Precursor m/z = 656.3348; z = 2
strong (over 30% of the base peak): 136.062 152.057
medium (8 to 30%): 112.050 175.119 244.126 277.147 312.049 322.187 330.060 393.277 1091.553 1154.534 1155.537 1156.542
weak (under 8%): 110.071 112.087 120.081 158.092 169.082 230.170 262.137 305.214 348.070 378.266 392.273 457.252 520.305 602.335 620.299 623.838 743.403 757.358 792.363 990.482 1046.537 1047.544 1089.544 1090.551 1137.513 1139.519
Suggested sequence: [+304.2071]-TNPNSGDFR, probability 90%
Modified residues: a TMTpro tag on the N-terminus; Molecular formula: C49[13C]7H87N15[15N]2O19; Cleavages seen: 3 of 8; Source protein: E3 ubiquitin-protein ligase RLIM (RLIM, Q9NVW2); Residues: 128-136; Measured neutral mass: 1310.655 Da; Order not fixed by the main ion series: T1-N2, P3-D7
Assignments: 112.087: immonium R-NH3 | 120.081: immonium F | 158.092: y1-NH3 | 175.119: y1 | 305.214: whole tag | 322.187: y2 | 378.266: a1 | 520.305: b2 | 792.363: y7 | 990.482: b7

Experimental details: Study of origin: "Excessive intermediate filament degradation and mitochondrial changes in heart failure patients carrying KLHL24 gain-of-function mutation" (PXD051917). This sample is of Homo sapiens origin. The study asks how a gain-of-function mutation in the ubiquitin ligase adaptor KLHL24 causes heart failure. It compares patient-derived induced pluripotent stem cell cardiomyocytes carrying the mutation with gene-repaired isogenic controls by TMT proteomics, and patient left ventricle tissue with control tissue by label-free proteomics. Cleaved with trypsin. The spectra come from Orbitrap Exploris 480, and fragmentation was by HCD.